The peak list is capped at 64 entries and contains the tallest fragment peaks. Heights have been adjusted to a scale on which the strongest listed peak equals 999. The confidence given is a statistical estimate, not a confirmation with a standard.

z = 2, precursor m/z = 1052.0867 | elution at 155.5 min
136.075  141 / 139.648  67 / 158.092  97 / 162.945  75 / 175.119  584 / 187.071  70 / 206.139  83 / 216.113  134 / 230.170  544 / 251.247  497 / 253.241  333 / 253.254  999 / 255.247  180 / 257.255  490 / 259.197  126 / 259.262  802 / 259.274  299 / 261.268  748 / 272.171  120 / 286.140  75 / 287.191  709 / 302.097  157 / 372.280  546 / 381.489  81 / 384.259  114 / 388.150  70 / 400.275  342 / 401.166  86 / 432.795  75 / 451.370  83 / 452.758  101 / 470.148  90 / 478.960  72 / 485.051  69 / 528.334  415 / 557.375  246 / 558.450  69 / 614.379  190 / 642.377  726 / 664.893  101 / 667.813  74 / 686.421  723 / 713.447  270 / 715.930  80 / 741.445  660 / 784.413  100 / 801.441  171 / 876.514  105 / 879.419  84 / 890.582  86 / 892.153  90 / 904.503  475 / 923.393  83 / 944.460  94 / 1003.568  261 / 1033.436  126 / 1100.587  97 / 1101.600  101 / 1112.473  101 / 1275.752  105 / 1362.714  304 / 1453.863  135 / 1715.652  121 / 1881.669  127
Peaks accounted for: {"175.119": "y1", "557.375": "y5", "686.421": "y6", "801.441": "y7", "1100.587": "y10", "1362.714": "y12", "287.191": "b1", "400.275": "b2", "528.334": "b3", "642.377": "b4", "741.445": "b5", "904.503": "b6", "1003.568": "b7", "158.092": "y1-NH3", "384.259": "y3-NH3", "784.413": "y7-NH3", "259.197": "a1", "372.280": "a2", "614.379": "a4", "713.447": "a5", "876.514": "a6", "187.071": "int GE", "286.140": "int EGV", "302.097": "int GED", "401.166": "int DEGV", "136.075": "immonium Y", "230.170": "whole tag", "1101.600": "y10 iso1"}
Call: [+229.1629]-GIQNVYVLGEDEGVILR
Conf.: 0.99
Modified residues: a TMT 6/10/11-plex tag on the N-terminus | Formula: C91[13C]4H156N23[15N]O29 | Error: +0.7 ppm | Intensity explained: 55% | Order not shown by the fragments: L8-E10, G13-L16

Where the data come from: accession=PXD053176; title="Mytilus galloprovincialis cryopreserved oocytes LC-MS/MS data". In terms of species, the sample is from Mytilus galloprovincialis. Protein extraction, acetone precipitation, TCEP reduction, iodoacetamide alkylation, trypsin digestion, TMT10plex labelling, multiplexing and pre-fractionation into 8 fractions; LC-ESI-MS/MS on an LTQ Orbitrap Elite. The sample: material: oocytes; multiplexed conditions: seawater control, DMSO 1.5 M, ethylene glycol 1.5 M, each cryoprotectant with flash freezing or monitored slow freezing; fraction: 4. For digestion, trypsin was used. Data were collected on LTQ Orbitrap Elite.